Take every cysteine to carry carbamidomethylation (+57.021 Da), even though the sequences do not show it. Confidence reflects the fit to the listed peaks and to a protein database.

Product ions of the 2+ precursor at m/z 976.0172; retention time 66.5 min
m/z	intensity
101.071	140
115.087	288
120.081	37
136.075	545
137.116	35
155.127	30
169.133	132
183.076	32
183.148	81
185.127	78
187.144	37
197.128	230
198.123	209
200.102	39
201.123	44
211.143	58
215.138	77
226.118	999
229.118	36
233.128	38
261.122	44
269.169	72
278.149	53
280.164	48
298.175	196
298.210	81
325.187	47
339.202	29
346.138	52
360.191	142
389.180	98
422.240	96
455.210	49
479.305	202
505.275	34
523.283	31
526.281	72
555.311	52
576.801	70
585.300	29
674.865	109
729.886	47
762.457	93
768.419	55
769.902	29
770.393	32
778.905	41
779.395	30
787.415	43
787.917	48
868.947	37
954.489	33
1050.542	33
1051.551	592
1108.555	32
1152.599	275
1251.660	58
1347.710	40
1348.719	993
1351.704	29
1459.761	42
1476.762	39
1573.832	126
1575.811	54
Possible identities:
- LTYPQPVTPWNVQELR[Label:13C(6)15N(4)] (99%)
Mods: a heavy SILAC label on R16
Formula: C84[13C]6H137N19[15N]4O25
Calculated monoisotopic mass: 1950.0239 Da
Source protein: DNA-directed RNA polymerase I subunit RPA1 (POLR1A, O95602)
Position in protein: 466-481
Precursor neutral mass: 1950.020 Da
Order not fixed by the main ion series: L1-T2, N11-V12, Q13-E14
Peak identities: 101.071 is Imm-Q, 136.075 is Imm-Y, 185.127 is y1, 187.144 is a2, 197.128 is b2-H2O, 198.123 is int. PQ-CO, 201.123 is int. VT, 215.138 is b2, 226.118 is int. PQ, 233.128 is int. YP-CO, 261.122 is int. YP, 280.164 is int. PVT-H2O, 298.175 is int. PVT, 298.210 is y2, 325.187 is int. QPV, 360.191 is b3-H2O, 389.180 is int. YPQ, 422.240 is int. PQPV, 523.283 is int. PQPVT, 526.281 is y8(2+), 555.311 is y4, 576.801 is y9(2+), 585.300 is b5-H2O, 674.865 is y11(2+), 729.886 is y12-H2O(2+), 768.419 is y6, 778.905 is y13-NH3(2+), 787.415 is y13(2+), 787.917 is y13(2+) M+1, 868.947 is y14(2+), 954.489 is y7, 1051.551 is y8, 1152.599 is y9, 1251.660 is y10, 1348.719 is y11, 1459.761 is y12-NH3, 1476.762 is y12, 1573.832 is y13

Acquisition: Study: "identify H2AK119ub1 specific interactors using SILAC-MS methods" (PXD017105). Sample from Homo sapiens. Peptides were produced with trypsin as the protease. Fragment spectra were generated by HCD and measured on Q Exactive.